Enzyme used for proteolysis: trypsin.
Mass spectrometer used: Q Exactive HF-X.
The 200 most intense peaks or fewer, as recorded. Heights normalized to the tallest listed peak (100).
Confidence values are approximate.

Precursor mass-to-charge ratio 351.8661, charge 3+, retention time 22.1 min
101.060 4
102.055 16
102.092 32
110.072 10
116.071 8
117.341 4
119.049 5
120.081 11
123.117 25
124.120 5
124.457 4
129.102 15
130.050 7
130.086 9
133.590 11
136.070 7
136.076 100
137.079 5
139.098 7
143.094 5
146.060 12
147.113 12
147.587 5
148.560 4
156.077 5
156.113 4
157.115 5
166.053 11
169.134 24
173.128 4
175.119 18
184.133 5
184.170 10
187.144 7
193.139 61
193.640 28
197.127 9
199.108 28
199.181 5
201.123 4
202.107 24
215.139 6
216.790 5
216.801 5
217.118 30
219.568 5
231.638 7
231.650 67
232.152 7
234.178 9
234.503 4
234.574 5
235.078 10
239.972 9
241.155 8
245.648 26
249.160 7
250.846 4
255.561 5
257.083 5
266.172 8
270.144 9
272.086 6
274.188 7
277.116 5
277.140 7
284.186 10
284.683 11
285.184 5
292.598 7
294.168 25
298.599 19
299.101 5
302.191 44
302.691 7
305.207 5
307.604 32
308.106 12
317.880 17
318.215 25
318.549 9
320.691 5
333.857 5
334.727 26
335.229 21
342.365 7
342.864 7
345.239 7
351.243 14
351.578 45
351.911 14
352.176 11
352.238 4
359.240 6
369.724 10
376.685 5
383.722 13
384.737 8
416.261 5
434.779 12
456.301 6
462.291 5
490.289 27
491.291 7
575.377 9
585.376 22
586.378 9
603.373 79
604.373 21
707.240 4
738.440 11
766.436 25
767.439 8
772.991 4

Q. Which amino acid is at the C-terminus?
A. Threonine, T.

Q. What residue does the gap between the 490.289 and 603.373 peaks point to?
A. A difference of 113.084 is observed; it matches leucine or isoleucine (L/I), residue mass 113.084.

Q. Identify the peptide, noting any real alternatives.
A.
* RHPVLYAPT | 95%

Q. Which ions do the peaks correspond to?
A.
102.055  y1-H2O
110.072  H immonium
136.076  Y immonium
137.079  Y immonium iso1
147.587  b2++
199.108  y2-H2O
217.118  y2
245.648  b4++
266.172  a2
270.144  y3-H2O
277.140  b2-NH3
294.168  b2
302.191  b5++
302.691  b5++ iso1
383.722  b6++
462.291  a4
490.289  b4
491.291  b4 iso1
575.377  a5
603.373  b5
604.373  b5 iso1
738.440  a6
766.436  b6
767.439  b6 iso1

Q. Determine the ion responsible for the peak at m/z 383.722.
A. m/z 383.722 represents b6++, namely the first 6 residues (RHPVLY), charge 2+.